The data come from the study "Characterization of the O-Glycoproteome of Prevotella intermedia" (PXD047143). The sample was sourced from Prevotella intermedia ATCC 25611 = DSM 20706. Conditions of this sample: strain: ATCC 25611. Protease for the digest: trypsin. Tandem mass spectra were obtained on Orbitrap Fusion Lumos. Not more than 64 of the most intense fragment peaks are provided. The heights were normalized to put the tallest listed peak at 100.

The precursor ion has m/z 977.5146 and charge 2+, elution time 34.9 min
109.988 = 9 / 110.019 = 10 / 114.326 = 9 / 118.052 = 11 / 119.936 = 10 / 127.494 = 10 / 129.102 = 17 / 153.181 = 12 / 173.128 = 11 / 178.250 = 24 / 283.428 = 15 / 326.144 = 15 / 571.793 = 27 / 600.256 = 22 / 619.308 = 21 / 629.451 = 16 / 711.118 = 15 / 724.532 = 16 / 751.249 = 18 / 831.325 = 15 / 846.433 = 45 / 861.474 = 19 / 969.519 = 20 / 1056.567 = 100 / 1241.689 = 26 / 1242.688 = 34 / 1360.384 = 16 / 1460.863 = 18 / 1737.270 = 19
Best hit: EIQNDLGKPIPTSGDLTR
Assignment confidence: tentative, 60%
Neutral mass: 1953.015 Da
Annotation: y8 (846.433); y10 (1056.567); y12 (1241.689); b5 (600.256); y12 M+1 (1242.688)